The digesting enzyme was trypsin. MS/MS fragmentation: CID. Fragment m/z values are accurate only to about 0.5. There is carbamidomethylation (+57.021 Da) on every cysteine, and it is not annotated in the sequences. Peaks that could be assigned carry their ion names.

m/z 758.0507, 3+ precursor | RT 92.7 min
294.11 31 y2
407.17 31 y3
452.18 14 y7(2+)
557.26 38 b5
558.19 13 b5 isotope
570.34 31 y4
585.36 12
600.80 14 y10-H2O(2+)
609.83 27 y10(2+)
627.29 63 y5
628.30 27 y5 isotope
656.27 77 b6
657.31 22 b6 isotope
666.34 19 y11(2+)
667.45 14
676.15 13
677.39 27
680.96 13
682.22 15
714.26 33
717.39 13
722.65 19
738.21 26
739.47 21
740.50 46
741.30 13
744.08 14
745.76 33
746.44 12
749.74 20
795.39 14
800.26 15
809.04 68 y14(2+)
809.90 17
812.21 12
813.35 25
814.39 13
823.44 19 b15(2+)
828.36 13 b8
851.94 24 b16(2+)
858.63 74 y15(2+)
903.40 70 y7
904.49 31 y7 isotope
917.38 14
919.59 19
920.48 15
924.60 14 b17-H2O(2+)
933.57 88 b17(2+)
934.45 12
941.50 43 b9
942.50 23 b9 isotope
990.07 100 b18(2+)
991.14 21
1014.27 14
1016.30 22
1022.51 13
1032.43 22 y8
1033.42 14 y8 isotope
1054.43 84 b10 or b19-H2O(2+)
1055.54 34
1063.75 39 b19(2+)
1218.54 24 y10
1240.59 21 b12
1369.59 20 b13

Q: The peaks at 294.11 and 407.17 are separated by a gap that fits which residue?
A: It works out to 113.06, which fits leucine or isoleucine (L/I) (residue mass 113.08).

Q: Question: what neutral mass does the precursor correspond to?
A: A neutral mass of 2271.130 Da follows from (m/z − 1.00728) × 3.

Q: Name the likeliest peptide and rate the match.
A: ISQEVVGDLLGEEFEGYIFK
Assignment confidence: confident, 99%

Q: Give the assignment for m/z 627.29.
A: m/z 627.29 is due to y5, that is, the last 5 residues (GYIFK), charge 1+.

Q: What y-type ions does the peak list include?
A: y2, y3, y4, y5, y7, y8, y10, y11, y14 and y15.

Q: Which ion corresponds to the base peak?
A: The ion observed at m/z 990.07 is b18(2+). It represents the first 18 residues (ISQEVVGDLLGEEFEGYI), charge 2+.